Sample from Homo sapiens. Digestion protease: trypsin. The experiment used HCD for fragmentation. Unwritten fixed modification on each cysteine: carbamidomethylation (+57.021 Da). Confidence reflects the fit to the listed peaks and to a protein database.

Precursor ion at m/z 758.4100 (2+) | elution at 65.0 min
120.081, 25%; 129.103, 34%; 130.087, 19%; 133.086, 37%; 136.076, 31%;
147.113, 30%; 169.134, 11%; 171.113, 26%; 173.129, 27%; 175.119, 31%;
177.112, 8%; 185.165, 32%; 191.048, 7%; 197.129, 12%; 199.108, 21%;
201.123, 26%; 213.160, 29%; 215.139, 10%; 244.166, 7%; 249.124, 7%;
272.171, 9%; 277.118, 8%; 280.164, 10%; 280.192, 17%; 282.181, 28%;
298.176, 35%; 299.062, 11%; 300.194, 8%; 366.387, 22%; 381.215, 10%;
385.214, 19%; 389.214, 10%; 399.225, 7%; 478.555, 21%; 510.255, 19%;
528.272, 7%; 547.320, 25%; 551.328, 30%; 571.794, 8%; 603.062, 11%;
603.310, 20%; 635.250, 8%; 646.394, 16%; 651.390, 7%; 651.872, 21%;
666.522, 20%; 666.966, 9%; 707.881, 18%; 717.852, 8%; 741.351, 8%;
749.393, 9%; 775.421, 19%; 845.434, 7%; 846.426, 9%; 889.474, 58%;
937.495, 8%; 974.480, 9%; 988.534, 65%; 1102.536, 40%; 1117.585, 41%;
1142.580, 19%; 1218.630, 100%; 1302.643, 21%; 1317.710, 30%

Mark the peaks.
175.119 is y1 +R | 547.320 is y5 | 646.394 is y6 +V | 889.474 is y8 +NE | 988.534 is y9 +V | 1117.585 is y10 +Q(+0.98) | 1218.630 is y11 +T | 1317.710 is y12 +V | 707.881 is y13++ +P | 199.108 is b2 +TP | 298.176 is b3 +V | 399.225 is b4 +T | 528.272 is b5 +Q(+0.98) | 280.164 is b3-H2O | 381.215 is b4-H2O | 510.255 is b5-H2O | 171.113 is a2 | 749.393 is precursor-H2O++ | 169.134 is int. PV-CO | 173.129 is int. VT-CO | 197.129 is int. PV | 201.123 is int. VT | 215.139 is int. TL

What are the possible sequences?
TPVTQ(+0.98)VNEVTGTLR [confident, 99%]

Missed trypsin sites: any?
Missed sites: 0.